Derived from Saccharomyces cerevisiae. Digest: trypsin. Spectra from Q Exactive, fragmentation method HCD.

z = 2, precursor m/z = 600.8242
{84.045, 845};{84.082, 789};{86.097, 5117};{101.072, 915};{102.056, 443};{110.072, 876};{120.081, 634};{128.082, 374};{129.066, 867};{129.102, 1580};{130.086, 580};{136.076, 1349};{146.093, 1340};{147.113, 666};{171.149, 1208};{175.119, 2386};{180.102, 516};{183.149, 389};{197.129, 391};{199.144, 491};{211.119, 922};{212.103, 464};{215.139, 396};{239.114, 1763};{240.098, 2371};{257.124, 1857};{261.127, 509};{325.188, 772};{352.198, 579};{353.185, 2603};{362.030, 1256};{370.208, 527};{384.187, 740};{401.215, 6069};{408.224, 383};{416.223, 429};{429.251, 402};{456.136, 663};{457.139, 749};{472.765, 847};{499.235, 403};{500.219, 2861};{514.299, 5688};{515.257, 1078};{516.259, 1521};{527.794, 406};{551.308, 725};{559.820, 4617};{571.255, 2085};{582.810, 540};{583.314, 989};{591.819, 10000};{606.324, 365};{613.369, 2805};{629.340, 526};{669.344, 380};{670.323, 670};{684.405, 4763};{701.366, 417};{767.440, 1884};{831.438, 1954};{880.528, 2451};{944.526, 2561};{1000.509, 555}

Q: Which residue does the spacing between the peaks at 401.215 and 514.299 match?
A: The peaks are 113.084 apart, matching leucine or isoleucine (L/I) with residue mass 113.084.

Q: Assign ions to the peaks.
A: 84.045 -> immonium E-H2O, 86.097 -> immonium L/I, 101.072 -> a1+, 102.056 -> immonium E, 175.119 -> y1+, 239.114 -> b2-H2O+, 240.098 -> b2-NH3+, 257.124 -> b2+, 261.127 -> internal-LM[Oxidation], 352.198 -> b3-H2O+, 353.185 -> b3-NH3+, 370.208 -> b3+, 384.187 -> y3-NH3+, 401.215 -> y3+, 416.223 -> y7++, 472.765 -> y8++, 499.235 -> b4-H2O+, 500.219 -> b4-NH3+, 514.299 -> y4+, 527.794 -> y9-H2O++, 571.255 -> b5-NH3+, 591.819 -> precursor-H2O++, 613.369 -> y5+, 669.344 -> b6-H2O+, 670.323 -> b6-NH3+, 684.405 -> y6+, 767.440 -> y7-CH4SO+, 831.438 -> y7+, 880.528 -> y8-CH4SO+, 944.526 -> y8+

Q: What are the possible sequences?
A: QQLM[Oxidation]AVLPER
Match probability: 0.99

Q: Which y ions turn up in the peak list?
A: y1, y3, y4, y5, y6, y7 and y8.

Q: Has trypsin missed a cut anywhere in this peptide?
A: None.

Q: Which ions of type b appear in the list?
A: b2 and b3.